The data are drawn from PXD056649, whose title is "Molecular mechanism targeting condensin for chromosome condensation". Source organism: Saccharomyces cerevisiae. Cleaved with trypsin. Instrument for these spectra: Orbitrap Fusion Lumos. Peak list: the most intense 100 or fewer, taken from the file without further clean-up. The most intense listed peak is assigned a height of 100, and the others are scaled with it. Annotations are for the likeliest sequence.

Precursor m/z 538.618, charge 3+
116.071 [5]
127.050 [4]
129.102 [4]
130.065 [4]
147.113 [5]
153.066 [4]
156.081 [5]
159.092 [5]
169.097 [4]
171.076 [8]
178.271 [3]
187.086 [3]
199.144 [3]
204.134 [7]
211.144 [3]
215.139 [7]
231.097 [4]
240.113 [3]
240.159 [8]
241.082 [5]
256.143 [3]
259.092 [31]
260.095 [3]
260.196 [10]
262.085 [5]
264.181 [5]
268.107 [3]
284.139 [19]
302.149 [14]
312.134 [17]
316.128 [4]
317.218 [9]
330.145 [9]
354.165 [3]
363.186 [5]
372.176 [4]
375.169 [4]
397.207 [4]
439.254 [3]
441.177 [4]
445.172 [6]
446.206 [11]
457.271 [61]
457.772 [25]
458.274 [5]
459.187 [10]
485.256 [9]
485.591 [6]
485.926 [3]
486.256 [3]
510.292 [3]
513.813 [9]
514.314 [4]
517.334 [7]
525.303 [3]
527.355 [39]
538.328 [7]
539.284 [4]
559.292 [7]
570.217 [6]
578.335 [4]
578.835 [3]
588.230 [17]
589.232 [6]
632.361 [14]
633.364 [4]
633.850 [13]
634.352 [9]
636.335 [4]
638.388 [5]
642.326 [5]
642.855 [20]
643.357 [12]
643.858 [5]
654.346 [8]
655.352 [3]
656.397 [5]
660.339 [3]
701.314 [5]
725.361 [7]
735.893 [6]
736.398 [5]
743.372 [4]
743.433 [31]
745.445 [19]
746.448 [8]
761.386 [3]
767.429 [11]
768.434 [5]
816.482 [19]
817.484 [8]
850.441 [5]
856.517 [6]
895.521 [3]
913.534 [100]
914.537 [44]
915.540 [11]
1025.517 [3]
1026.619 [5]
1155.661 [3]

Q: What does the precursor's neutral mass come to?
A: First m/z − 1.00728, then × 3: 1612.832 Da.

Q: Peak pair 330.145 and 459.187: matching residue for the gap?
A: It works out to 129.042, which fits glutamate (E) (residue mass 129.043).

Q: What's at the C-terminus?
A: Lysine [K].

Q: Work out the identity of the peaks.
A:
y1+ +K: 147.113
y2+ +L: 260.196
y4+ +KE: 517.334
y5+ +D: 632.361
y6+ +L: 745.445
y7+ +A: 816.482
y8+ +P: 913.534
y8++: 457.271
y9+ +I: 1026.619
y9++: 513.813
y10+ +E: 1155.661
y10++: 578.335
y11++ +E: 642.855
y12++ +W: 735.893
b2+ +(+42.01)-TW: 330.145
b3+ +E: 459.187
b4+ +E: 588.230
b5+ +I: 701.314
y1-H2O+: 129.102
y8-H2O+: 895.521
y11-H2O++: 633.850
b2-H2O+: 312.134
b3-H2O+: 441.177
b4-H2O+: 570.217
b12-H2O++: 725.361
a1+: 116.071
a2+: 302.149
internal-PA: 169.097
internal-IP: 211.144
internal-EE-CO: 231.097
internal-EE-H2O: 241.082
internal-EE: 259.092
internal-WE: 316.128
internal-EEI-H2O: 354.165
internal-EEI: 372.176
internal-PALD: 397.207
internal-WEE: 445.172
internal-LDKE: 486.256
internal-PALDK: 525.303
internal-PALDKE: 654.346
W immonium: 159.092
internal-EE M+1: 260.095
y8++ M+1: 457.772
y8++ M+2: 458.274
y9++ M+1: 514.314
y10++ M+1: 578.835
b4+ M+1: 589.232
y5+ M+1: 633.364
y11-H2O++ M+1: 634.352
y11++ M+1: 643.357
y11++ M+2: 643.858
internal-PALDKE M+1: 655.352
y12++ M+1: 736.398
y6+ M+1: 746.448
y7+ M+1: 817.484
y8+ M+1: 914.537
y8+ M+2: 915.540

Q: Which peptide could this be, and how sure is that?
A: (+42.01)-TWEEIPALDKELK
Confidence in the match: strong, 90%

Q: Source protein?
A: Maltose/maltodextrin-binding periplasmic protein (malE, P0AEX9, Escherichia coli), residues 154 to 166.

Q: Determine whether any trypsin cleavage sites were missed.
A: 1 skipped, after K10.

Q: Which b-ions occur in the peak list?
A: b2, b3, b4 and b5.